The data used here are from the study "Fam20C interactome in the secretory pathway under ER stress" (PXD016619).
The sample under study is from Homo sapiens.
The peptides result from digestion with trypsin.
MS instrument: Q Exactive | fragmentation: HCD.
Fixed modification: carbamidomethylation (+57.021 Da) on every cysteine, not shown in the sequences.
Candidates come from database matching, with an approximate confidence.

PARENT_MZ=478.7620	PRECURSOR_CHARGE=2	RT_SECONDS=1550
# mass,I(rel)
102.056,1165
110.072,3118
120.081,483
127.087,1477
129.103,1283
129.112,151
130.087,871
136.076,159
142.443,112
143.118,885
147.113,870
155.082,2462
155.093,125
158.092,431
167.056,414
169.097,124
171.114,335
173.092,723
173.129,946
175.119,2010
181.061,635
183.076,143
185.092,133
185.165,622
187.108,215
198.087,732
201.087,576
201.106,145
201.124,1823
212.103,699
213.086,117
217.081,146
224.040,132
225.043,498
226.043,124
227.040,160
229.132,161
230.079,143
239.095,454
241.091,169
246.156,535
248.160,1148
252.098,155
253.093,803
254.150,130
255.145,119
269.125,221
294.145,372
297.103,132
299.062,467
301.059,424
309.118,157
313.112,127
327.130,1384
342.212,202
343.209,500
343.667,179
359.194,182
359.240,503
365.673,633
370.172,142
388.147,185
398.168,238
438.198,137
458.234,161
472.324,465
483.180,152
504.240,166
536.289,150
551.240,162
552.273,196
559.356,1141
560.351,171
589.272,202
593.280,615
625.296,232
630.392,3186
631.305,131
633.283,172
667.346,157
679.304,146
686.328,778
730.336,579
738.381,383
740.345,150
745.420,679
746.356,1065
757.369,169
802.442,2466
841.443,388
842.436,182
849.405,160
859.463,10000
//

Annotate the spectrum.
- 175.12: y1
- 246.16: y2
- 359.24: y3
- 472.32: y4
- 559.36: y5
- 630.39: y6
- 745.42: y7
- 802.44: y8
- 859.46: y9
- 155.08: b2
- 212.10: b3
- 327.13: b4
- 398.17: b5
- 158.09: y1-NH3
- 229.13: y2-NH3
- 342.21: y3-NH3
- 842.44: y9-NH3
- 309.12: b4-H2O
- 127.09: a2
- 370.17: a5
- 173.13: int(SL-CO)
- 201.12: int(SL)
- 230.08: int(GGD)
- 129.11: imm R

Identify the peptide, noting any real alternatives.
PGGDASLLAR
ID confidence: near certain, 99%
Competing matches: nothing close

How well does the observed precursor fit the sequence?
Calculated m/z: 478.7616; error: +0.8 ppm.

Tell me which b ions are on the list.
b2, b3, b4 and b5.